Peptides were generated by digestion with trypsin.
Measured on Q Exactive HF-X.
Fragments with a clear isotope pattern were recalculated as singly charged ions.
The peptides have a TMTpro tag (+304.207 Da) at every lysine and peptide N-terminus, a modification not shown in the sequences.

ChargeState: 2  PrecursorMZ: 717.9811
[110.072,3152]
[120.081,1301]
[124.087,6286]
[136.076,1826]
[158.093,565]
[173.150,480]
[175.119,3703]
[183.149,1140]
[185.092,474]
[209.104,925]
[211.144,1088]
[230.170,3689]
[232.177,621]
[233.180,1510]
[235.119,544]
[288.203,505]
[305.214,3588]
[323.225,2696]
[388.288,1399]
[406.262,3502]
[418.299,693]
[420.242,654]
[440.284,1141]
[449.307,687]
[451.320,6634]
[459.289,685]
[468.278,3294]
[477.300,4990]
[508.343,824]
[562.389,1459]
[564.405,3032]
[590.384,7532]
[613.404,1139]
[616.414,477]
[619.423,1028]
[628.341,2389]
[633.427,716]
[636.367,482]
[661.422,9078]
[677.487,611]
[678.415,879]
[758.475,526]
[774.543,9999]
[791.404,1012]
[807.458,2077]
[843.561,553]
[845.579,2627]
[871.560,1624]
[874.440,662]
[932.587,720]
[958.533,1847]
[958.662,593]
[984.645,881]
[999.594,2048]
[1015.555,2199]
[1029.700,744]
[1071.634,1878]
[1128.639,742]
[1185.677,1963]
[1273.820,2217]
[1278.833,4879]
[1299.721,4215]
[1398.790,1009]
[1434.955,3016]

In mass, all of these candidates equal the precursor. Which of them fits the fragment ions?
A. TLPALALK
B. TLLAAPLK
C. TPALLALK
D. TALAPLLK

D fits best. The counts of b and y ions that match are 6 for A, 6 for B, 6 for C and 14 for D.

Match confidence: very likely, 85%
Lower-ranked matches: TALAPLIK [long shot, 15%]
Peak annotations, assuming the first: 183.15: PL-CO internal; 211.14: PL internal; 305.21: intact tag; 406.26: b1; 449.31: a2; 451.32: y1; 459.29: b2-H2O; 477.30: b2; 562.39: a3; 564.41: y2; 590.38: b3; 633.43: a4; 661.42: b4; 677.49: y3; 758.48: b5; 774.54: y4; 843.56: a6; 845.58: y5; 871.56: b6; 958.66: y6; 984.65: b7; 1029.70: y7; 1434.96: prec